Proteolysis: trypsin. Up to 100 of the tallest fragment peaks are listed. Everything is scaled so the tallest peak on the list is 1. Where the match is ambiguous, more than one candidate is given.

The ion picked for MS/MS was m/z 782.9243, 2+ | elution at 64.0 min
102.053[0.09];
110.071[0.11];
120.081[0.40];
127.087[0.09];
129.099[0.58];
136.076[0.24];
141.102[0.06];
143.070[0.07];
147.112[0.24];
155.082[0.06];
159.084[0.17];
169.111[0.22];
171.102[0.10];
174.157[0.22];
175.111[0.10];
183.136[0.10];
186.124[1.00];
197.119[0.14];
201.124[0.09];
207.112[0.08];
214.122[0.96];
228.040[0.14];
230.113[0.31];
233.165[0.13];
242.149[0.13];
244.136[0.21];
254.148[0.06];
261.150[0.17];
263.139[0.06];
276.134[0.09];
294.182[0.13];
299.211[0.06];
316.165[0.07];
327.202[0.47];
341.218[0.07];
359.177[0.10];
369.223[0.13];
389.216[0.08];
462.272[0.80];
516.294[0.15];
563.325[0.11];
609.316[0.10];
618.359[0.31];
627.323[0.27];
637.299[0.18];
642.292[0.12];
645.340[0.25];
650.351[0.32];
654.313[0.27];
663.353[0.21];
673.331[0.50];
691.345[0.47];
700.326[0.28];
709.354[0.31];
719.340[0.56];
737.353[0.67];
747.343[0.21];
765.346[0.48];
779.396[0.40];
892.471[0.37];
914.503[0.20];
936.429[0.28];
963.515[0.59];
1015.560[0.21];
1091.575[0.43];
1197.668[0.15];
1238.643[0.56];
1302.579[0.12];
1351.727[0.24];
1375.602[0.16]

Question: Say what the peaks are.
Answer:
* 186.124 = a2
* 214.122 = b2
* 462.272 = y4
* 963.515 = y9
* 1238.643 = y11
* 327.202 = b3
* 1091.575 = y10
* 120.081 = Imm-F
* 779.396 = y7
* 892.471 = y8
* 650.351 = y6
* 147.112 = y1
* 1351.727 = y12
* 294.182 = y2
* 563.325 = y5
* 389.216 = LFQ internal
* 316.165 = PAF internal
* 299.211 = a3

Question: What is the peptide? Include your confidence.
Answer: NVLFQALESTPAFK [99%]

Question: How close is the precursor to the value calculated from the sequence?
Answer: The m/z should be 782.9221 in theory, so the error is +2.8 ppm.

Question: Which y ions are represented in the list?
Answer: y1, y2, y4, y5, y6, y7, y8, y9, y10, y11 and y12.